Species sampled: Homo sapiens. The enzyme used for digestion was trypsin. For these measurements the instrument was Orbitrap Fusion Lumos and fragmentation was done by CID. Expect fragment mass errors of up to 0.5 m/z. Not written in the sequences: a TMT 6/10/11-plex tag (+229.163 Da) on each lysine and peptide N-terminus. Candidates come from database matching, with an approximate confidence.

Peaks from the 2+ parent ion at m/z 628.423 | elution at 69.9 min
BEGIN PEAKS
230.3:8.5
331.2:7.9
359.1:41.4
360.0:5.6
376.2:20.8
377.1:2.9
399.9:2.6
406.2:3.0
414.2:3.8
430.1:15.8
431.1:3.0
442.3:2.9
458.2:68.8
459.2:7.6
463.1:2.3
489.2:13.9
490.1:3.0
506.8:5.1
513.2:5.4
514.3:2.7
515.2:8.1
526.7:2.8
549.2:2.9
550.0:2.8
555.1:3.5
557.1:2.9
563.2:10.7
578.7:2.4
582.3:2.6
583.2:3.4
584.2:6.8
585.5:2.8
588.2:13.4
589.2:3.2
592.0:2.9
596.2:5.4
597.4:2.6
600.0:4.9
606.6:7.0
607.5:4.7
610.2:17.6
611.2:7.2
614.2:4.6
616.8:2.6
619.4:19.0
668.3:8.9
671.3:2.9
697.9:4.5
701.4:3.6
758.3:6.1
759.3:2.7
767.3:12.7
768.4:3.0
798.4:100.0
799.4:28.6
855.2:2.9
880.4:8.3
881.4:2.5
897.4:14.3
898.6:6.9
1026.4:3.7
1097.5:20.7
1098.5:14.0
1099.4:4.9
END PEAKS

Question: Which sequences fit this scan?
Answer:
- EVPIVIK | 99%

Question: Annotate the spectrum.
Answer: b1 at 359.1 | b1 isotope at 360.0 | y1 at 376.2 | y1 isotope at 377.1 | a2 at 430.1 | b2 at 458.2 | b2 isotope at 459.2 | y2 at 489.2 | y2 isotope at 490.1 | y3 at 588.2 | y3 isotope at 589.2 | parent-H2O++ at 619.4 | b4 at 668.3 | y4 at 701.4 | b5 at 767.3 | b5 isotope at 768.4 | y5 at 798.4 | y5 isotope at 799.4 | b6 at 880.4 | b6 isotope at 881.4 | y6 at 897.4 | y6 isotope at 898.6

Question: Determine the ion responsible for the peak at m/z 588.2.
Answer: m/z 588.2 corresponds to y3, i.e. the last 3 residues (VIK), charge 1+.

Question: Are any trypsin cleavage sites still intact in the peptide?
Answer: It has none.

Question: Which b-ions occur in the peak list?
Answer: b1, b2, b4, b5 and b6.